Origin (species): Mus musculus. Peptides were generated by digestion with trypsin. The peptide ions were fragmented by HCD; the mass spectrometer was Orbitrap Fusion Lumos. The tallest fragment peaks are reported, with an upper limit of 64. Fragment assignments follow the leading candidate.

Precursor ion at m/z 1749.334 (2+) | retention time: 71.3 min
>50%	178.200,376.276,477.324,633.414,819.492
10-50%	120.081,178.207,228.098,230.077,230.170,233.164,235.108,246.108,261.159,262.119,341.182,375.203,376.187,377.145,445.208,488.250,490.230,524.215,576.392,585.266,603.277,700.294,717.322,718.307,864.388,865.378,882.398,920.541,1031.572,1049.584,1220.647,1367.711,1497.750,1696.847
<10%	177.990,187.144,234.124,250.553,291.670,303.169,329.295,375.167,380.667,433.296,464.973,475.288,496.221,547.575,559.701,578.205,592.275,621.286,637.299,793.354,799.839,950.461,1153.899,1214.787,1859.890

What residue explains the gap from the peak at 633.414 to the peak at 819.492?
The spacing comes out at 186.078. That corresponds to tryptophan (W), residue mass 186.079.

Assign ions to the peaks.
376.276 y1, 477.324 y2, 576.392 y3, 633.414 y4, 819.492 y5, 920.541 y6, 1049.584 y7, 1220.647 y9, 1367.711 y10, 1696.847 y13, 1859.890 y14, 246.108 b3, 621.286 b6, 882.398 b8, 1031.572 y7-H2O, 228.098 b3-H2O, 341.182 b4-H2O, 488.250 b5-H2O, 603.277 b6-H2O, 717.322 b7-H2O, 718.307 b7-NH3, 864.388 b8-H2O, 865.378 b8-NH3, 230.077 int. DN, 233.164 int. IF-CO, 234.124 int. NF-CO, 235.108 int. AY, 261.159 int. IF, 262.119 int. NF, 375.203 int. NFL, 376.187 int. IFD, 377.145 int. FDN, 475.288 int. FLIT, 490.230 int. IFDN, 524.215 int. FDNF, 120.081 immonium F, 230.170 intact tag

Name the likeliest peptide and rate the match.
  SGTIFDNFLITNDEAYAEEFGNETWGVTK(+229.16) [very high]

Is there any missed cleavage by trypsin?
The peptide contains none.

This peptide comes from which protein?
Calreticulin (Calr, P14211), residues 323 to 351.

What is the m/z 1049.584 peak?
Identity of m/z 1049.584: y7 - the last 7 residues (ETWGVTK), charge 1+.

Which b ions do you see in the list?
b3, b6 and b8.